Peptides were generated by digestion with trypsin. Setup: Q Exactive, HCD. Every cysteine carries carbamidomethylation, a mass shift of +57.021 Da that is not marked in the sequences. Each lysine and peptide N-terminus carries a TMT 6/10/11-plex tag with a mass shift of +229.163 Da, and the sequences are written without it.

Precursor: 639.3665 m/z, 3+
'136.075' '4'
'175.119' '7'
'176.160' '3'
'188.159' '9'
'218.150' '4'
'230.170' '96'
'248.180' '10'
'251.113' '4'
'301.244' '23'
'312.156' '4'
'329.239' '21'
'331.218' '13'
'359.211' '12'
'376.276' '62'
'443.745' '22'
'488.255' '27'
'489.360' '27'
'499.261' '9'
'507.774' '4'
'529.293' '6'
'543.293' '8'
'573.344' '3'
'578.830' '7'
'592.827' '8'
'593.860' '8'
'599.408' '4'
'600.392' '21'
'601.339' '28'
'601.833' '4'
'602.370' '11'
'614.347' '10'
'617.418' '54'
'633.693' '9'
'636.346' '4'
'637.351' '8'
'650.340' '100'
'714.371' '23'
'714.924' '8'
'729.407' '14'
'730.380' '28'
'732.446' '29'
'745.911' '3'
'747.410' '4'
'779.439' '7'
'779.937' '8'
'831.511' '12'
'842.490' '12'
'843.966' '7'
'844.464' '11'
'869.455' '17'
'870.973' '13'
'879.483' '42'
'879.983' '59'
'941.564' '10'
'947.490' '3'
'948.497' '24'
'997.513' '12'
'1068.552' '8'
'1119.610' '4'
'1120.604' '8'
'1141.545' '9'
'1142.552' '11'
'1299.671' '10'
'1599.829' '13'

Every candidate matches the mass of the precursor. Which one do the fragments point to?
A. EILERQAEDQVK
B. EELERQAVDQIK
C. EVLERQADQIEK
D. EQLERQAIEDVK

Which one? B, EELERQAVDQIK.

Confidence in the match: 99%
Fragment annotation:
cleaved tag: 230.170
a1: 331.218
b1: 359.211
y1: 376.276
b5 2+: 443.745
b2: 488.255
y2: 489.360
b6-NH3 2+: 499.261
b6 2+: 507.774
b7 2+: 543.293
a3: 573.344
b8 2+: 592.827
y8 2+: 593.860
y3-H2O: 599.408
y3-NH3: 600.392
b3: 601.339
y3: 617.418
precursor-NH3 3+: 633.693
b9 2+: 650.340
b10 2+: 714.371
y10 2+: 714.924
b4: 730.380
y4: 732.446
y11 2+: 779.439
y11 2+ isotope: 779.937
y5: 831.511
b5-NH3: 869.455
b6-NH3: 997.513
b7-NH3: 1068.552
b9: 1299.671
Likely interfering peptide: VSQGQLVVM[Oxidation]QPEK, charge 3, m/z 639.70; its peaks: y3 602.370, b5 729.407, b6 842.490, b7 941.564